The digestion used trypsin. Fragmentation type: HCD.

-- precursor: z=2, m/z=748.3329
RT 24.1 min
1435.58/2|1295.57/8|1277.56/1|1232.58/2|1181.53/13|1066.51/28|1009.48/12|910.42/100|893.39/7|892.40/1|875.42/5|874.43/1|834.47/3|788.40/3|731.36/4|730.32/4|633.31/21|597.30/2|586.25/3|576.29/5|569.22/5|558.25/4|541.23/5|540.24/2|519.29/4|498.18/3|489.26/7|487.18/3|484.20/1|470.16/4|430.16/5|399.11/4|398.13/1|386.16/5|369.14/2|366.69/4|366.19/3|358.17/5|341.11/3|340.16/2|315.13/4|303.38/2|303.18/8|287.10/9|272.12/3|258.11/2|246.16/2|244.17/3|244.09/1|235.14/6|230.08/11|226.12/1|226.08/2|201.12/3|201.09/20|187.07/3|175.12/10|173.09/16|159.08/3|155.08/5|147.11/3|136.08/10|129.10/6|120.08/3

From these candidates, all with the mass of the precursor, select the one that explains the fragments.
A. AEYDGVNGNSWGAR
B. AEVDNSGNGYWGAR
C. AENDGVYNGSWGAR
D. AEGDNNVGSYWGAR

Select C (AENDGVYNGSWGAR). Ion types: b and y; matched: 7 for A, 6 for B, 16 for C and 9 for D.

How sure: very high
Fragment assignments:
175.12,y1
246.16,y2
303.18,y3
489.26,y4
576.29,y5
633.31,y6
910.42,y8
1009.48,y9
1066.51,y10
1181.53,y11
1295.57,y12
201.09,b2
315.13,b3
430.16,b4
487.18,b5
586.25,b6
730.32,y7-NH3
892.40,y8-H2O
893.39,y8-NH3
1277.56,y12-H2O
470.16,b5-NH3
569.22,b6-NH3
173.09,a2
558.25,a6
226.08,internal EN-H2O
230.08,internal ND
244.09,internal EN
272.12,internal DGV
287.10,internal NDG
136.08,Imm-Y